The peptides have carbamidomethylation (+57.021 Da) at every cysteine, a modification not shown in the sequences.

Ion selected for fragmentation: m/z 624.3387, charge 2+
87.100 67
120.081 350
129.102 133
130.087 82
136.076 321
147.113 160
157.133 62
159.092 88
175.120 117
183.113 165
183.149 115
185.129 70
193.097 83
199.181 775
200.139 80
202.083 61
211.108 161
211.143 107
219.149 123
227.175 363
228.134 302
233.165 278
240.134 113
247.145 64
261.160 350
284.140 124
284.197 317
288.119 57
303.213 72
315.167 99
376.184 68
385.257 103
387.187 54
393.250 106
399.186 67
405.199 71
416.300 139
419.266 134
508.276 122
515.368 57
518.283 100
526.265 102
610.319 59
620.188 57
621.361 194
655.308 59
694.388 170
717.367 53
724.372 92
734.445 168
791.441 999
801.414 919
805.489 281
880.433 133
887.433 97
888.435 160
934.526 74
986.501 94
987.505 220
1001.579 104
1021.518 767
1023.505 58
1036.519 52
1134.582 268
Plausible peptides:
1. LLGYPWIEEK [secure, 99%]
Molecular formula: C61H90N12O16
Precursor error: +2.5 ppm
Matched intensity: 33%
Bonds covered: 7 of 9
Precursor neutral mass: 1246.663 Da
Explained peaks: y1-18 129.102, y1-17 130.087, Imm-Y 136.076, y1 147.113, Imm-W 159.092, a2 199.181, b2 227.175, b3 284.197, y3-18 387.187, y3 405.199, y4 518.283, PWIE internal 526.265, PWIEE internal 655.308, y6 801.414, y9 1134.582

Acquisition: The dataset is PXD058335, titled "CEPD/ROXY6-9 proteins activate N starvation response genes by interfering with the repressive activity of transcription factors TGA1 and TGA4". The sample under study is from Arabidopsis thaliana. Sample details: strain: Col-0; material: root; treatment: biotin 150 µM, 1 h; extract: streptavidin pull-down of biotinylated proteins. The digest was prepared with trypsin. Data acquired on Q Exactive HF. Processing: isotope clusters collapsed and converted to charge 1; other peaks left as measured.